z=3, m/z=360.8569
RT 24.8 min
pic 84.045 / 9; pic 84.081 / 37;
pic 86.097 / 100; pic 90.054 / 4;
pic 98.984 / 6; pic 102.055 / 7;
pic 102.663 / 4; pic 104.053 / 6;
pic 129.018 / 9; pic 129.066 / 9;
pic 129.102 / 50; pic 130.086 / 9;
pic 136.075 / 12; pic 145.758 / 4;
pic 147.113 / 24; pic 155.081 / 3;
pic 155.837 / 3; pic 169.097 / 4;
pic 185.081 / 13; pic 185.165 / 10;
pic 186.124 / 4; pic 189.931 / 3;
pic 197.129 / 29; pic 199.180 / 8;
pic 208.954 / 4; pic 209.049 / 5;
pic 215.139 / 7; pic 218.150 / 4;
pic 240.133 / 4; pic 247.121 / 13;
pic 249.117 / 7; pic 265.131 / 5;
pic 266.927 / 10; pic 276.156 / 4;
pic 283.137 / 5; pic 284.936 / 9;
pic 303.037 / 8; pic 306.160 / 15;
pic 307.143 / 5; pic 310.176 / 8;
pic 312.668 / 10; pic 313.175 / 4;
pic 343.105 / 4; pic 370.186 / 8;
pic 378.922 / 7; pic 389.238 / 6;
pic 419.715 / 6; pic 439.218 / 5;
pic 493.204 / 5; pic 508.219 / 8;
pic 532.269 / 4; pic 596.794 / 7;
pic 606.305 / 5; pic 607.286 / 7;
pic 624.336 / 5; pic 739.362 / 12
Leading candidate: EIVDGKEYK (almost certain)
Elemental formula: C48H77N11O17
Calculated monoisotopic mass: 1079.5499 Da
Error: -0.9 ppm
Explained intensity: 53%
Protein's organism: Bacillus atrophaeus
Neutral mass: 1079.549 Da
Ion assignments:
| m/z | ion |
|---|---|
| 84.045 | E-H2O immonium |
| 84.081 | K-NH3 immonium |
| 86.097 | L/I immonium |
| 102.055 | a1 |
| 129.102 | y1-H2O |
| 130.086 | y1-NH3 |
| 136.075 | Y immonium |
| 147.113 | y1 |
| 215.139 | a2 |
| 310.176 | y2 |
| 312.668 | y5++ |
| 370.186 | y6++ |
| 419.715 | y7++ |
| 439.218 | y3 |
| 624.336 | y5 |
| 739.362 | y6 |

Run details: The analysed material came from Bacillus atrophaeus ATCC 9372. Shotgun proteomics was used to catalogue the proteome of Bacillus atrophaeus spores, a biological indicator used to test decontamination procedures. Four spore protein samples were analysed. Conditions of this sample: strain: ATCC 9372; material: spores; extract: SDS-PAGE single band, trypsin digest. Protease: trypsin. Spectrometer: Q Exactive HF.